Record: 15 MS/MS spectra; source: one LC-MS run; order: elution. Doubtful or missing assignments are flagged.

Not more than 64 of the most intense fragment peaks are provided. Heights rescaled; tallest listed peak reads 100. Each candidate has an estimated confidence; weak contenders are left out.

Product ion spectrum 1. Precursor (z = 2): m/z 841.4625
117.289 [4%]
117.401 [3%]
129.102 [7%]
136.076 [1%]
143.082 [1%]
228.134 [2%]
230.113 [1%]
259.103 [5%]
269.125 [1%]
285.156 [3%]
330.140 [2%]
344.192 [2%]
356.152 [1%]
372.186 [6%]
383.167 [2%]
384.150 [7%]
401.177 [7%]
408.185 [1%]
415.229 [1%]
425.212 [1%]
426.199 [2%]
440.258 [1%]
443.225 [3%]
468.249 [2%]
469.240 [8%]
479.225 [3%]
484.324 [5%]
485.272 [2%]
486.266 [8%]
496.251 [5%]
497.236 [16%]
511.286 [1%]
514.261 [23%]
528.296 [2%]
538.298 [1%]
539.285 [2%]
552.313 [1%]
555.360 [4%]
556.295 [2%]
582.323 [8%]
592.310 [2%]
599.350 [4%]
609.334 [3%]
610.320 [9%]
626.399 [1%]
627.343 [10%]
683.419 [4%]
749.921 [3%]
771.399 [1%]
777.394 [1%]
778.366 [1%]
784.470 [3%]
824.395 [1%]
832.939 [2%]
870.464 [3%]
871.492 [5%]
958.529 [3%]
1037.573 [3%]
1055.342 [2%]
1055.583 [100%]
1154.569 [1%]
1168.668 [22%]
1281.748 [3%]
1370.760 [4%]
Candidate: NAGSLAIGLSVSTHNLK (60%)
Ion assignments:
- y10, 1055.58
- b6, 514.26
- y11, 1168.67
- b6-NH3, 497.24
- b7, 627.34
- b7-NH3, 610.32
- a6, 486.27
- y1-H2O, 129.10
- b6-H2O, 496.25
- a7, 599.35
- b5, 443.23
- y10-H2O, 1037.57
- b7-H2O, 609.33
- b5-NH3, 426.20
- internal-NL, 228.13
- y10²⁺, 528.30
- b4, 330.14
- b5-H2O, 425.21
- a5, 415.23

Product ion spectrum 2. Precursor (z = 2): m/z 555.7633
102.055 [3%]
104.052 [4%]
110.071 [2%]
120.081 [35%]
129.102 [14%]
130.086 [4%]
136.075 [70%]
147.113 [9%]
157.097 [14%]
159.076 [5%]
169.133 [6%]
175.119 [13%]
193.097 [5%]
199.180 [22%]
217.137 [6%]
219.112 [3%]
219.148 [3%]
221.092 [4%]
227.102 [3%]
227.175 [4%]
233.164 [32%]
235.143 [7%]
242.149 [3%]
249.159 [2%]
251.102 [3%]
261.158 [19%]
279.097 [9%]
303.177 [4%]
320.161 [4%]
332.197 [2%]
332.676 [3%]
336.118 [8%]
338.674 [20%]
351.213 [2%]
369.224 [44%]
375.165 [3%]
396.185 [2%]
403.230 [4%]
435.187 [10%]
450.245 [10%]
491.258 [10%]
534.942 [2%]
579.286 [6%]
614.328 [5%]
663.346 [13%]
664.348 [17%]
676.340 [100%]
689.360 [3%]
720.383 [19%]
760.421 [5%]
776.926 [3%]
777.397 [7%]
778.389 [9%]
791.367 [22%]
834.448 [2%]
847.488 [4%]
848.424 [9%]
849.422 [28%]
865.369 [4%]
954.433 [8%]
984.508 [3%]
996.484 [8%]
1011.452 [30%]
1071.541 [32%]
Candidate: VGYDPEFGAR (90%)
Molecular formula: C50H71N13O16
Ion assignments:
- y6, 676.34
- imm Y, 136.08
- imm F, 120.08
- y9, 1011.45
- y7, 791.37
- y6²⁺, 338.67
- b2, 157.10
- a2, 129.10
- y1, 175.12
- y4, 450.25
- b4, 435.19
- internal-YD, 279.10
- y8, 954.43
- internal-GYD, 336.12
- y5, 579.29
- internal-GY-CO, 193.10
- b3, 320.16
- y3, 303.18
- internal-GY, 221.09
- b8, 865.37
- internal-YD-CO, 251.10
- imm E, 102.06
- internal-PE, 227.10
- y7²⁺, 396.19
Probable co-eluting peptide: LFANPYNAAK (2+, m/z 554.79): y1 147.11, b2 261.16, b3 332.20, y4 403.23, y6 663.35, y8 848.42

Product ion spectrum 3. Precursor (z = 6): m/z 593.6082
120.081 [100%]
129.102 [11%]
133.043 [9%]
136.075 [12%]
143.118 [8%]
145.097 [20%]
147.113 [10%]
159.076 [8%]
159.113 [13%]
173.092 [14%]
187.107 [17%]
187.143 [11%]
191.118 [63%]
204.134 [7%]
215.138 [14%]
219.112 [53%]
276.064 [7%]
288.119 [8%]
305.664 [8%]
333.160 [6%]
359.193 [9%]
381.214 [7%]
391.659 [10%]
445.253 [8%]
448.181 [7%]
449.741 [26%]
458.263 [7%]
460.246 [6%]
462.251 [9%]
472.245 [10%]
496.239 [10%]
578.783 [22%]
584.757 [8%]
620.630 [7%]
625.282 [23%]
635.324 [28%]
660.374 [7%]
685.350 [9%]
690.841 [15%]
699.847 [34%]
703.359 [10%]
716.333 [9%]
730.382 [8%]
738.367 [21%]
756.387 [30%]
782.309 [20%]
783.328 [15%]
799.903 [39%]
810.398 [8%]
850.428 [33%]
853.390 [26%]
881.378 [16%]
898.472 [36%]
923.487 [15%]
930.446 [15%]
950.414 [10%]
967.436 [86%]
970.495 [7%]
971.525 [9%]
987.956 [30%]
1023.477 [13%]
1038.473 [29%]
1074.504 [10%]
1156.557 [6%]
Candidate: no reliable match
Some peaks fit a peptide that may have been co-isolated: FANDLEDYAK (2+, m/z 593.27): y1 147.11, b2 219.11, y3 381.21, b4 448.18, y4 496.24, y5 625.28, y6 738.37, y7 853.39, y8 967.44, y9 1038.47

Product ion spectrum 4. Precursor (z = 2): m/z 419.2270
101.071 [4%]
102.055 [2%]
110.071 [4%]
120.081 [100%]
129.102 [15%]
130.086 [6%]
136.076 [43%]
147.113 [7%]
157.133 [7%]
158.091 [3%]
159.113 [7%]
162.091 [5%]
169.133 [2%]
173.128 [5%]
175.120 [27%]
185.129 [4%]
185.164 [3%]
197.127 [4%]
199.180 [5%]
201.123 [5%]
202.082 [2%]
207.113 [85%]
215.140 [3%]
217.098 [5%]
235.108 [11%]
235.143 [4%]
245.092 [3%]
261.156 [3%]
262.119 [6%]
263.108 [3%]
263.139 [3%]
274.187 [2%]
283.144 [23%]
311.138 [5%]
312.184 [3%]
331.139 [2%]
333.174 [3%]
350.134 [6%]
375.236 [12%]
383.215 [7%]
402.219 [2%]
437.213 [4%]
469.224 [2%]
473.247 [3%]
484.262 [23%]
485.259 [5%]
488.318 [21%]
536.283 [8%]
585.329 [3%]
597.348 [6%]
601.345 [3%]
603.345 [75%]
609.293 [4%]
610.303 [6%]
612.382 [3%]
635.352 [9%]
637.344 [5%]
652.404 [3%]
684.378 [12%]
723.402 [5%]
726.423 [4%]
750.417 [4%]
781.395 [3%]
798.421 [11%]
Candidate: SFDLTVR (95%)
Molecular formula: C37H60N10O12
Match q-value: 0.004
Ion assignments:
- imm F, 120.08
- a2, 207.11
- y5, 603.35
- y1, 175.12
- y4, 488.32
- y3, 375.24
- b2, 235.11
- b3, 350.13
- b2-H2O, 217.10
- internal-TV, 201.12
- internal-TV-CO, 173.13
- y6, 750.42
- internal-LT-H2O, 197.13
- y1-NH3, 158.09
- internal-LT, 215.14
- y2, 274.19
Probable co-eluting peptide: FYFNSLTAHR (3+, m/z 419.21): b2 311.14, y3 383.22, y4 484.26, y5 597.35, y6 684.38, y7 798.42

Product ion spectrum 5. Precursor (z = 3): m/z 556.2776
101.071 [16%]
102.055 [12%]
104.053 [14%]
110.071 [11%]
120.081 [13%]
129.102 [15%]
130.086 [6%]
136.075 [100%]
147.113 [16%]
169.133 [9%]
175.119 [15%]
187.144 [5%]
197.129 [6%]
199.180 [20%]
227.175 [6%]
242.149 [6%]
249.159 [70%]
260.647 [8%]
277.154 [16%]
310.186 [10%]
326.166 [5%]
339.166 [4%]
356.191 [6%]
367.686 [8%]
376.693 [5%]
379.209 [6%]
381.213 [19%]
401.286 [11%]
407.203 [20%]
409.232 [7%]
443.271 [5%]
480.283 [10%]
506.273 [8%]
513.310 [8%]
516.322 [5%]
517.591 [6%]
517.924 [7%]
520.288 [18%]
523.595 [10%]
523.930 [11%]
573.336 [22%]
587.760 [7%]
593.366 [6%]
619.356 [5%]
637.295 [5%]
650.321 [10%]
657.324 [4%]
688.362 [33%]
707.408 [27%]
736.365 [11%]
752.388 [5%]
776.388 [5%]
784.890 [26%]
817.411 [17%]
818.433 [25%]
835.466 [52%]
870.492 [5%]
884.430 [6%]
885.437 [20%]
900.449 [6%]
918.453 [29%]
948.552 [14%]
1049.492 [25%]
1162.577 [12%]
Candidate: TDFVFTGERPDNIR (50%)
Ion assignments:
- y1, 175.12
- imm F, 120.08
- imm E, 102.06
Probable co-eluting peptide: YLQNLVAYK (2+, m/z 556.31): y1 147.11, b2 277.15, y3 381.21, y4 480.28, y5 593.37, y6 707.41, y7 835.47, y8 948.55

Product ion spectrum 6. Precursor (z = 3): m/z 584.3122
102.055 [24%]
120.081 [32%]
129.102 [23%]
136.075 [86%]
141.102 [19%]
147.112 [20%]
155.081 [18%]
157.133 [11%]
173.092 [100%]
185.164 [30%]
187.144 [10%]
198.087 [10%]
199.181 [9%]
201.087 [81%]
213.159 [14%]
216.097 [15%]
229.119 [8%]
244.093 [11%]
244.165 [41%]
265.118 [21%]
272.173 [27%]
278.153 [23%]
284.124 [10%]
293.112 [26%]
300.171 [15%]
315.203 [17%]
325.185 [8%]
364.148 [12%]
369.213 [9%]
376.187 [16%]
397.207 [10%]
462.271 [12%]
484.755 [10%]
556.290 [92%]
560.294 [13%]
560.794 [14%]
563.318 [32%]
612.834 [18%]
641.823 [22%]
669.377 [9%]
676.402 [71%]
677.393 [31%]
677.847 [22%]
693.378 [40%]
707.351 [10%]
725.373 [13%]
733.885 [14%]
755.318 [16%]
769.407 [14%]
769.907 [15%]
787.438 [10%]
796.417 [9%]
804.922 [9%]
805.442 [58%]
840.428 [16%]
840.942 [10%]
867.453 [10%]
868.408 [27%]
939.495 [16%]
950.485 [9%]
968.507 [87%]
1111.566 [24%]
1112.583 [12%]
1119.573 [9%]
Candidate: no peptide assigned
Some peaks fit a peptide that may have been co-isolated: AEYELTFAPK (2+, m/z 584.79): y1 147.11, b2 201.09, y2 244.17, y3 315.20, b3 364.15, y4 462.27, y5 563.32, y6 676.40, y7 805.44, y8 968.51

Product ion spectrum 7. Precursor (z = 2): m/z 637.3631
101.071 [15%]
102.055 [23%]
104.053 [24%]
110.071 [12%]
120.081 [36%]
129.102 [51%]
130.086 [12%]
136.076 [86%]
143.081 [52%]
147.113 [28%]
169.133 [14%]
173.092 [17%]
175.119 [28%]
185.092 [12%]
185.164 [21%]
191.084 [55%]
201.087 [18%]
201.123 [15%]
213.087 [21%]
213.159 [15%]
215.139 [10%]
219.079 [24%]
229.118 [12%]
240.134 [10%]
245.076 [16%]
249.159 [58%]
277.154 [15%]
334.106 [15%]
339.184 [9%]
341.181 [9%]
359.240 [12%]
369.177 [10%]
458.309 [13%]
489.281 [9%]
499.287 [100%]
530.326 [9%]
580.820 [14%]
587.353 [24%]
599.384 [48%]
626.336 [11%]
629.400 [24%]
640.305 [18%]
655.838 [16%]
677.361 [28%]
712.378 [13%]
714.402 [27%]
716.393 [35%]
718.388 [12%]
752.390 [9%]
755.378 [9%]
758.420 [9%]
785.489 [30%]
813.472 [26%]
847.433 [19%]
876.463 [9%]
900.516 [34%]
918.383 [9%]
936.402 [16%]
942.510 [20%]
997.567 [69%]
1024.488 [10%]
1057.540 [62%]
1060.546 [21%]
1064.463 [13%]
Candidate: IYPDGVVNVAVK (95%)
Molecular formula: C59H96N14O17
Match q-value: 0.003
Ion assignments:
- y10²⁺, 499.29
- imm Y, 136.08
- y10, 997.57
- a2, 249.16
- y1-H2O, 129.10
- y9, 900.52
- y8, 785.49
- y1, 147.11
- y6, 629.40
- b2, 277.15
- y11²⁺, 580.82
- y1-NH3, 130.09
- internal-PDGV, 369.18
- y5, 530.33
Probable co-eluting peptide: ETGRVDYDQMEEVALR (3+, m/z 637.63): y1 175.12, y3 359.24, y4 458.31, y5 587.35, y6 716.39, y7 847.43, b8 936.40, b9 1064.46

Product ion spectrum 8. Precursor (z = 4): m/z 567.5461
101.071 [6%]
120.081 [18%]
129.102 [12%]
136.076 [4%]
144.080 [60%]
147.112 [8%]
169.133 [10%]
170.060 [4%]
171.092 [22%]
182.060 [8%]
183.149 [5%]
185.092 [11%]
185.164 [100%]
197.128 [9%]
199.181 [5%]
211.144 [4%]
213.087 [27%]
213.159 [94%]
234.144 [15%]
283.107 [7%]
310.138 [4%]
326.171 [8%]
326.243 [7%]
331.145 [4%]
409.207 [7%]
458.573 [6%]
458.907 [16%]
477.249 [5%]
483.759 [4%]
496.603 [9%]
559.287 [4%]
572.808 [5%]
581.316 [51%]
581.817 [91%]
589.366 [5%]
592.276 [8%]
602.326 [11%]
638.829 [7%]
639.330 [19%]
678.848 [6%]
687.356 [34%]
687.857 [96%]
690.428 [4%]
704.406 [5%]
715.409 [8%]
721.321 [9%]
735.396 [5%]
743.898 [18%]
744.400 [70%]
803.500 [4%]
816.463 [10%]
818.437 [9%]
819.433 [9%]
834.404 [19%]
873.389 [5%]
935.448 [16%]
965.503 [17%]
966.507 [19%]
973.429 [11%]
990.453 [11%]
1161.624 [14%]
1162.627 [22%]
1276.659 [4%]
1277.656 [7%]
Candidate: no confident match
Some peaks fit a peptide that may have been co-isolated: VILPDPVFNDQKVSK (3+, m/z 566.98): y1 147.11, b2 213.16, y2 234.14, b3 326.24, y5 589.37, y7 818.44, y8 965.50, y10 1161.62, y11 1276.66

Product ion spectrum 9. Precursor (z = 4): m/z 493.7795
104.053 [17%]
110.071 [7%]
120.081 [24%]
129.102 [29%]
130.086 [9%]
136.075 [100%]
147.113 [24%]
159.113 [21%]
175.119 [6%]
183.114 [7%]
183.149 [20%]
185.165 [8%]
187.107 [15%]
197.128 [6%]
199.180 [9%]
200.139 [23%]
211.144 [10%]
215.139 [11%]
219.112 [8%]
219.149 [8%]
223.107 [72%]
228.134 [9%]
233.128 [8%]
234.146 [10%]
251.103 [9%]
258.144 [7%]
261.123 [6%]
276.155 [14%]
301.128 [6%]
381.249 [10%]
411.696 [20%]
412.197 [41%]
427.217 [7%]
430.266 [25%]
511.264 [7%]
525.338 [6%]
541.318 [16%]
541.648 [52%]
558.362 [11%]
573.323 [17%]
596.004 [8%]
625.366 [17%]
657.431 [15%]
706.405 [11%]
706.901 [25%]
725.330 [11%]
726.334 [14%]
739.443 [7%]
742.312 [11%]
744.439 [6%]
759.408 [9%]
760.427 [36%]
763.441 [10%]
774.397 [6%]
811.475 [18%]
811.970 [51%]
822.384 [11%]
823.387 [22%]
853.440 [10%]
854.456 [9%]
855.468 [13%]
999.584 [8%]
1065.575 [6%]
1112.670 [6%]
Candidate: unidentified

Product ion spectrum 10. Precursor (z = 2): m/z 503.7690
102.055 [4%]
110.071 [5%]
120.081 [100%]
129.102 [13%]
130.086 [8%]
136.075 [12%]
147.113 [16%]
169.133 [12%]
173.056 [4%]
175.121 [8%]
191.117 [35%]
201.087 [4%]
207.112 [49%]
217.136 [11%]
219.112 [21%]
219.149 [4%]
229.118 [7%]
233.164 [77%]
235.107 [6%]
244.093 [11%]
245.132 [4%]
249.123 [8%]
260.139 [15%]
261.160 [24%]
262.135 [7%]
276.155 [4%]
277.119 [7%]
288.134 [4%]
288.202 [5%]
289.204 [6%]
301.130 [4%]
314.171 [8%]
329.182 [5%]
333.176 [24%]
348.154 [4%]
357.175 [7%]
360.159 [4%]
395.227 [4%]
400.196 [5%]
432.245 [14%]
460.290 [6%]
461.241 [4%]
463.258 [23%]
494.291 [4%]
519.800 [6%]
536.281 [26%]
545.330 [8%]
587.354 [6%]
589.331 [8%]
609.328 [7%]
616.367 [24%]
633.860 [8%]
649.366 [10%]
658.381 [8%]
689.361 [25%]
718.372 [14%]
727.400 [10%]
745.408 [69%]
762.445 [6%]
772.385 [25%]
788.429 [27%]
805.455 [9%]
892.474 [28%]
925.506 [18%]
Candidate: AFVWNIEK (55%)
Ion assignments:
- imm F, 120.08
- a2, 191.12
- y6, 788.43
- y5, 689.36
- b2, 219.11
- y1, 147.11
- y1-H2O, 129.10
- y1-NH3, 130.09
- internal-NIE, 357.18
- internal-VWN, 400.20
- imm E, 102.06
- y2, 276.16
Probable co-eluting peptide: LFEALVADK (2+, m/z 503.28): b2 261.16, y3 333.18, y4 432.25, b4 461.24, y5 545.33, y6 616.37, y7 745.41, y8 892.47

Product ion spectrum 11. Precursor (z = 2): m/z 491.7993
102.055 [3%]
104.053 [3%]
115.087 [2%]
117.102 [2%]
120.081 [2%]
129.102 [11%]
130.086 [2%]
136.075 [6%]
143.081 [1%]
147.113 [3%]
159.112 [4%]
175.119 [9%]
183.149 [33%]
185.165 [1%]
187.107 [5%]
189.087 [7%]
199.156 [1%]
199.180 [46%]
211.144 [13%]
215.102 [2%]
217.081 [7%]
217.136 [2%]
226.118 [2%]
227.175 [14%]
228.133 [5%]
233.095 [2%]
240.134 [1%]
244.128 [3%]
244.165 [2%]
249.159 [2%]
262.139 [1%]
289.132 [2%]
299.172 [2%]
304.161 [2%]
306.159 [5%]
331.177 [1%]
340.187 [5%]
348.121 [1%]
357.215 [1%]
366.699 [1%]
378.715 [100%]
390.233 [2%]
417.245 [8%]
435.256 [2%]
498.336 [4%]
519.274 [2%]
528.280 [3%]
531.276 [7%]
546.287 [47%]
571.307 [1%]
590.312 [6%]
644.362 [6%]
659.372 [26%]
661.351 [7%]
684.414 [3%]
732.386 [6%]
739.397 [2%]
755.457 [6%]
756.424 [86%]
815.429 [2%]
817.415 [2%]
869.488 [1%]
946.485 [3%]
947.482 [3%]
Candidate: no reliable match
Some peaks fit a peptide that may have been co-isolated: VSEMIDKLVDVAAAEKDK (4+, m/z 491.01): y1 147.11, b2 187.11, y2 262.14, y3 390.23, y4 519.27, y5 590.31, y6 661.35, y7 732.39, y9 946.49

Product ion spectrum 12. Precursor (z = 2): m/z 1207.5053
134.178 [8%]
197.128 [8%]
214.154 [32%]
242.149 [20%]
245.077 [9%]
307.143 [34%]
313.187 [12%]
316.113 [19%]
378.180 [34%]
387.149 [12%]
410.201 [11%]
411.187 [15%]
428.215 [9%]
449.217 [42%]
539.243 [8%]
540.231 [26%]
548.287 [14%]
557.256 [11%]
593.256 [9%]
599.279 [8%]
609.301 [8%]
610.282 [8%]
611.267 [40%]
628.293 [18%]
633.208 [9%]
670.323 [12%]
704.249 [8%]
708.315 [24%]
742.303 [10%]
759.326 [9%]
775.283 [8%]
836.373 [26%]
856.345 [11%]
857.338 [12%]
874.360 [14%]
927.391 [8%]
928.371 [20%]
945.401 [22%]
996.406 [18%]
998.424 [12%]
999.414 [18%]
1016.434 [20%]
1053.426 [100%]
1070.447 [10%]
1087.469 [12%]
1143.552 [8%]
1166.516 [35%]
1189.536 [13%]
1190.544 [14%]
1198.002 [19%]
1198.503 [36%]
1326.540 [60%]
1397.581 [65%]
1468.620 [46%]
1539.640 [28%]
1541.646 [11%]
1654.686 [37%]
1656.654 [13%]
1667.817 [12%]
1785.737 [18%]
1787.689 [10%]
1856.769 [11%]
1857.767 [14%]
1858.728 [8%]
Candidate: none found
Some peaks fit a peptide that may have been co-isolated: QIADEAMDAAAC[Carbamidomethyl]IGC[Carbamidomethyl]GAC[Carbamidomethyl]VAAC[Carbamidomethyl]K (2+, m/z 1207.00): b2 242.15, y2 307.14, b3 313.19, y3 378.18, b4 428.22, y4 449.22, y5 548.29, b5 557.26, b6 628.29, y6 708.32, y8 836.37, b8 874.36, b9 945.40, y9 996.41, b10 1016.43, y10 1053.43, b11 1087.47, y11 1166.52, y12 1326.54, y13 1397.58, y14 1468.62, y16 1654.69, y18 1856.77

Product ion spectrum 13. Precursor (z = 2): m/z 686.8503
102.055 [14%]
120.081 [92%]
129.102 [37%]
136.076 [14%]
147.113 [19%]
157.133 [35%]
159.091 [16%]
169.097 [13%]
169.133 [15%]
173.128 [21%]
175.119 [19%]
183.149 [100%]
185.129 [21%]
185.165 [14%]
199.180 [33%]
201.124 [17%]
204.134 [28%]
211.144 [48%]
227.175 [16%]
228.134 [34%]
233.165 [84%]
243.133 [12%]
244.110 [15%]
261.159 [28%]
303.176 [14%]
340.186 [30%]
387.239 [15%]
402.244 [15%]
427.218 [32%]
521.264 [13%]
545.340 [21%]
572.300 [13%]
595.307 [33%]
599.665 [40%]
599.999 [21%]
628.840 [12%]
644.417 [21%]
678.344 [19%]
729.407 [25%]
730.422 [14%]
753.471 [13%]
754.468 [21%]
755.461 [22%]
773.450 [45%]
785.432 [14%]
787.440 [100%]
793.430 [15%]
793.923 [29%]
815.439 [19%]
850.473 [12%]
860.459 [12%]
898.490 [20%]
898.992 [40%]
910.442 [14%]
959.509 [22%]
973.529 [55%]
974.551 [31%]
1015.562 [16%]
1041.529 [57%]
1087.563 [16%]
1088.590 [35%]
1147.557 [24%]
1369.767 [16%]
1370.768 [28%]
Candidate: not identified

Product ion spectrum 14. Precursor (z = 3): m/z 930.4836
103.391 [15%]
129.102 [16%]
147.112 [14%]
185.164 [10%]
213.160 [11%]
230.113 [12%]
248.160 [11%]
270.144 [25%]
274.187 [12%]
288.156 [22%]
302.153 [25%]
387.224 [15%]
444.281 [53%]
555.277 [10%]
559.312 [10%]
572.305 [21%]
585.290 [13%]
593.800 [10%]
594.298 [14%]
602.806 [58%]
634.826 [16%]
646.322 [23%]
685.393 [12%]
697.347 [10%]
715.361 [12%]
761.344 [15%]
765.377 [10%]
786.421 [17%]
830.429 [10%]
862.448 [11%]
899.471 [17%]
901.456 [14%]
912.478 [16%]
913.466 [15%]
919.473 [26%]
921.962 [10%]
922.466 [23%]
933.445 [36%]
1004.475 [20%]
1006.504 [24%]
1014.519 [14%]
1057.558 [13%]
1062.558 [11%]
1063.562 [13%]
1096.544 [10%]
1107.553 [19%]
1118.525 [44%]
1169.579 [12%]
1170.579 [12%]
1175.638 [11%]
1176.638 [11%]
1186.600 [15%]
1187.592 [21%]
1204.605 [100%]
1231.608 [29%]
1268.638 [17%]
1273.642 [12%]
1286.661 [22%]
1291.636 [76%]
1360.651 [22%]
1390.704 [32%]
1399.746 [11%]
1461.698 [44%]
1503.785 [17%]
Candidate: SSLVNALTGQDTVIVSPTSGTTTDPVTK (99%)
Molecular formula: C118H201N31O46
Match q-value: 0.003
From protein: [FeFe] hydrogenase H-cluster maturation GTPase HydF (hydF, A0A415AJ09)
Taxon: Bacteroides intestinalis
Ion assignments:
- y12, 1204.61
- y13, 1291.64
- y12²⁺, 602.81
- y4, 444.28
- y14, 1390.70
- y9, 919.47
- b3-H2O, 270.14
- y10, 1006.50
- y13²⁺, 646.32
- b3, 288.16
- b13, 1286.66
- b6, 572.31
- b12, 1187.59
- y11, 1107.55
- y15, 1503.79
- b13-H2O, 1268.64
- y1-H2O, 129.10
- b4, 387.22
- y12-H2O, 1186.60
- y9-H2O, 901.46
- y12-NH3²⁺, 594.30
- y1, 147.11
- b12-H2O isotope, 1170.58
- b7, 685.39
- b12-H2O, 1169.58
- b14, 1399.75
- internal-LV, 213.16
- y2, 248.16
- y8, 862.45
- y5, 559.31
- internal-LV-CO, 185.16
- y12-H2O²⁺, 593.80
- b6-NH3, 555.28
Probable co-eluting peptide: GMLVTELNAGQMVEDVR (2+, m/z 931.46): y2 274.19, b3 302.15, y8 933.45, y9 1004.48, y10 1118.53, y11 1231.61, y12 1360.65, y13 1461.70

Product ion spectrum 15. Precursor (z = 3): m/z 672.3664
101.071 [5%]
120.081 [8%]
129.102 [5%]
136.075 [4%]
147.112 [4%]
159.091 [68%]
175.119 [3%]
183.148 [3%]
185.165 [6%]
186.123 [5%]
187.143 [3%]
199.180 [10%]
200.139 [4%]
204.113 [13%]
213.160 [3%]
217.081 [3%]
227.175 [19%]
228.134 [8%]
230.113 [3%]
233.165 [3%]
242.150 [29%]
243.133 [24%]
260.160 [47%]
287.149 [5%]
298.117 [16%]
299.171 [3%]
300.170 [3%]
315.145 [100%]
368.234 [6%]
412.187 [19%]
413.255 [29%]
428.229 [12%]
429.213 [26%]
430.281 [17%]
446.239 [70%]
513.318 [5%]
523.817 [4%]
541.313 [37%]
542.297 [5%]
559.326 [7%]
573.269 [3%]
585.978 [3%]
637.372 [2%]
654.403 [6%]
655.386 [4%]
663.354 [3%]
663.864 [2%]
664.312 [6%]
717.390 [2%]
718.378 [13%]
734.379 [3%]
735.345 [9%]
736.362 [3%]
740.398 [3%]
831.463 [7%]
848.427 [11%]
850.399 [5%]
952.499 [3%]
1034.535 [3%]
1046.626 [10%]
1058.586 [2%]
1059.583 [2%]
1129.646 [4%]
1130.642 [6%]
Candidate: unknown

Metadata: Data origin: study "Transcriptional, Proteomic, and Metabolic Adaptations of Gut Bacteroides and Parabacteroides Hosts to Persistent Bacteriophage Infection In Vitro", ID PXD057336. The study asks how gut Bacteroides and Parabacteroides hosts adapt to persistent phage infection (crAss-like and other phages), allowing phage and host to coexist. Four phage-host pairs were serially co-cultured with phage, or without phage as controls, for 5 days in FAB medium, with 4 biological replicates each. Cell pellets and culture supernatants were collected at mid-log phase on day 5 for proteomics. Protein digestion was performed with trypsin. The measurements used Orbitrap Exploris 480 as the mass spectrometer and HCD for fragmentation.